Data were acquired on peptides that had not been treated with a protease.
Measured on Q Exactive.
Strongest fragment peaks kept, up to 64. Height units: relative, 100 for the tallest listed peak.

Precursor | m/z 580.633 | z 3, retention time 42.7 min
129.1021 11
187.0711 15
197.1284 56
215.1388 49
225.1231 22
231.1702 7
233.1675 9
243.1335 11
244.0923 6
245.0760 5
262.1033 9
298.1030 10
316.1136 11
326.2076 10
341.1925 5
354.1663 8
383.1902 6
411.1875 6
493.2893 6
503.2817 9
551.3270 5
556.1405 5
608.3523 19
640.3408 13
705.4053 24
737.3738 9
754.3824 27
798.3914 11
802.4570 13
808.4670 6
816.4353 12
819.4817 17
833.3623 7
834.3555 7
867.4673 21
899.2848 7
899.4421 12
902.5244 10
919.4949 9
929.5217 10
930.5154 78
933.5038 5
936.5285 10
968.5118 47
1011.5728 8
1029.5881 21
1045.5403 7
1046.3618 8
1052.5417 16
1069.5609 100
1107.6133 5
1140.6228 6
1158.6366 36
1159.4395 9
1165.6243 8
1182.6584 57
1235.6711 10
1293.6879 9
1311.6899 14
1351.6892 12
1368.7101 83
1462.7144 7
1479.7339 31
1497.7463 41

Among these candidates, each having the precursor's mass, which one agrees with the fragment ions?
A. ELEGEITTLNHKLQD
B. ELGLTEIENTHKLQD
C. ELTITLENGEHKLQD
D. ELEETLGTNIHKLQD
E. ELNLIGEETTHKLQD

Option: A; peptide: ELEGEITTLNHKLQD. How many b and y ions does each candidate match? 11 for A, 5 for B, 5 for C, 8 for D and 5 for E.

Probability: 0.99
Annotation:
y9 1069.56
y12 1368.71
a2 215.14
y8 968.51
y13 1497.75
y13-H2O 1479.73
y6 754.38
b2-H2O 225.12
y7 867.47
y9-NH3 1052.54
internal EG 187.07
y11 1311.69
y5 640.34
y12-NH3 1351.69
internal EGE 316.11
b2 243.13
internal EGE-H2O 298.10
y4 503.28
y11-H2O 1293.69
y2 262.10
y10-NH3 1165.62
b3-H2O 354.17
internal LNHK 493.29
y2-H2O 244.09
b4-H2O 411.19
y2-NH3 245.08